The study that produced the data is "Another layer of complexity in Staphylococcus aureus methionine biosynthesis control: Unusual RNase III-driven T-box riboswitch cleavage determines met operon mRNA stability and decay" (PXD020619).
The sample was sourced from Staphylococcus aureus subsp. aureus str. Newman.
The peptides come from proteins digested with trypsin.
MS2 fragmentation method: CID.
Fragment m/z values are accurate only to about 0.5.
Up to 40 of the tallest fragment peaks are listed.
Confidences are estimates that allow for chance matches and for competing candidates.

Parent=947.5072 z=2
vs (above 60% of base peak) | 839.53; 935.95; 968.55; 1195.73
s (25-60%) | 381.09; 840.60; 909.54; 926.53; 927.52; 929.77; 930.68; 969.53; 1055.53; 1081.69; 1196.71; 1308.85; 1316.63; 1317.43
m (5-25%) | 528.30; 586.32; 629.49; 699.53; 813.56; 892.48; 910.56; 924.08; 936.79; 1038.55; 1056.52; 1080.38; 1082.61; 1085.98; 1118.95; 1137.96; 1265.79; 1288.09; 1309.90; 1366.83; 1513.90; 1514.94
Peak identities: [(528.30, "y4"), (586.32, "b5"), (629.49, "y5"), (699.53, "b6"), (813.56, "b7"), (839.53, "y7"), (840.60, "y7 iso1"), (909.54, "b8-17"), (910.56, "b8-17 iso1"), (926.53, "b8"), (927.52, "b8 iso1"), (968.55, "y8"), (969.53, "y8 iso1"), (1038.55, "b9-17"), (1055.53, "b9"), (1056.52, "b9 iso1"), (1081.69, "y9"), (1082.61, "y9 iso1"), (1195.73, "y10"), (1196.71, "y10 iso1"), (1265.79, "b11"), (1308.85, "y11"), (1309.90, "y11 iso1"), (1366.83, "b12"), (1513.90, "b13"), (1514.94, "b13 iso1")]
Assignment: SLEQQLNIEPITFPEK(+8.01) (0.99)
PTMs: a heavy SILAC label on K16
Formula: C79[13C]6H136N18[15N]2O28
Error: +1.2 ppm